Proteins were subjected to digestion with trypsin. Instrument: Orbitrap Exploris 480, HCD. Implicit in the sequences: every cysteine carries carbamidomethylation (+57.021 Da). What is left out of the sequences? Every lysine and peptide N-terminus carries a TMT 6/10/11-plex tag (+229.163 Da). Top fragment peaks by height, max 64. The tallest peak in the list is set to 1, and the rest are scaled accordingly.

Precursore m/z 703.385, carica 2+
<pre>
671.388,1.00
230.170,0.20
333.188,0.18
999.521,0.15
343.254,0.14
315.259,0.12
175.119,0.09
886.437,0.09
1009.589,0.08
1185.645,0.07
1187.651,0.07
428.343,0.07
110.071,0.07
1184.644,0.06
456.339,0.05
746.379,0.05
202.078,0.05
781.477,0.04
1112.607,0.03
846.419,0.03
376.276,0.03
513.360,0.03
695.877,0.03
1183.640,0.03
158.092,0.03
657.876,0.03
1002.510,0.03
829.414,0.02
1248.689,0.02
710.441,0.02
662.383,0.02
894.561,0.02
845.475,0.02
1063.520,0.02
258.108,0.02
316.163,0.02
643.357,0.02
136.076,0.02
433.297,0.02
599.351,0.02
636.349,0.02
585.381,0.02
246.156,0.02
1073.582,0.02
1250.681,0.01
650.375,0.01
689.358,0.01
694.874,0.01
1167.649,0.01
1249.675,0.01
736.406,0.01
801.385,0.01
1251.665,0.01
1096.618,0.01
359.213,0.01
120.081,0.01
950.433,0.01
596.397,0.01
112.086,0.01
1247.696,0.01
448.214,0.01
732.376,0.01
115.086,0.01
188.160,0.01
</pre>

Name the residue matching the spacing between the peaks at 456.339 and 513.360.
Taking the difference yields 57.021, in agreement with glycine (G), residue mass 57.021.

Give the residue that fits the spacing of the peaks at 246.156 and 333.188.
Delta = 87.032; match: serine (S) (residue mass 87.032).

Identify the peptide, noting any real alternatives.
#1 IIGM[Oxidation]GGALDSAR, secure

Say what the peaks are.
y_1 = 175.119, y_2 = 246.156, y_3 = 333.188, y_4 = 448.214, y_7 = 689.358, y_8 = 746.379, y_10 = 950.433, y_11 = 1063.520, b_1 = 343.254, b_2 = 456.339, b_3 = 513.360, b_7 = 845.475, b_9 = 1073.582, y_1-NH3 = 158.092, y_3-NH3 = 316.163, y_9-CH4SO = 829.414, y_10-CH4SO = 886.437, y_11-CH4SO = 999.521, b_4-CH4SO = 596.397, b_6-CH4SO = 710.441, b_7-CH4SO = 781.477, b_8-CH4SO = 894.561, b_9-CH4SO = 1009.589, b_10-CH4SO = 1096.618, b_11-CH4SO = 1167.649, a_1 = 315.259, a_2 = 428.343, parent-CH4SO^2+ = 671.388, parent-NH3^2+ = 694.874, immonium R-NH3 = 112.086, whole tag = 230.170

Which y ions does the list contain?
y1, y2, y3, y4, y7, y8, y10 and y11.

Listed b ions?
b1, b2, b3, b7 and b9.

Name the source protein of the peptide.
Malate dehydrogenase (EG352_09885, A0A1Z3W3L9, Chryseobacterium indologenes), residues 140 to 151; the same sequence is also encoded elsewhere (other genes: 3).

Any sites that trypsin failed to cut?
No site was missed.